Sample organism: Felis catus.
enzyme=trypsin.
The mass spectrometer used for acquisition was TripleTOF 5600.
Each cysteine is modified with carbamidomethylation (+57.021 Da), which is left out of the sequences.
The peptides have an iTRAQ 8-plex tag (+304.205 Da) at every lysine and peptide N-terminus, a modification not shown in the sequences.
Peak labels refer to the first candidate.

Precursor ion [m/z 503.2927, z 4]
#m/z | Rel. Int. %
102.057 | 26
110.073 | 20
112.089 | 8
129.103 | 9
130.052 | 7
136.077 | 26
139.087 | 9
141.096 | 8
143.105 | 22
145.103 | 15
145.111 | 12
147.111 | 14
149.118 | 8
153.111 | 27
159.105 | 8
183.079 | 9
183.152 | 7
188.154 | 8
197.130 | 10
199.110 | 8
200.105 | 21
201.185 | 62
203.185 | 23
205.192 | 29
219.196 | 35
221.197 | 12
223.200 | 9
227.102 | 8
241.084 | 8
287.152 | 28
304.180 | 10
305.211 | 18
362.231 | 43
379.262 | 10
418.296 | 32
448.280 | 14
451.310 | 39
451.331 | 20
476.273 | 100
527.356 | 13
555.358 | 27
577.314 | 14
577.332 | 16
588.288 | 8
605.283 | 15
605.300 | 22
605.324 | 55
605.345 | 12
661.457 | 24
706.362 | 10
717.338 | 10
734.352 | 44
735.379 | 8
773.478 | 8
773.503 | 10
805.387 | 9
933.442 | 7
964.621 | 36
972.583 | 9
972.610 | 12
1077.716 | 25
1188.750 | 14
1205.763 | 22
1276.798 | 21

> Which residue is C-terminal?
Lysine, symbol K.

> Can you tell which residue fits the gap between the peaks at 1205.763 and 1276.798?
gap=71.035; residue=alanine (A); residue mass=71.037

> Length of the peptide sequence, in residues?
Its length is 12 residues.

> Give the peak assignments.
451.31 y1 +K, 661.46 y3 +PL, 964.62 y5 +FR, 1077.72 y6 +I, 1205.76 y7 +Q, 1276.80 y8 +A, 362.23 b1 +G, 476.27 b2 +N, 605.32 b3 +E, 734.35 b4 +E, 805.39 b5 +A, 933.44 b6 +Q, 1188.75 y7-NH3, 588.29 b3-NH3, 717.34 b4-NH3, 448.28 a2, 577.33 a3, 706.36 a4, 305.21 intact tag

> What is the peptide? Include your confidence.
1) GNEEAQIFRPLK (99%)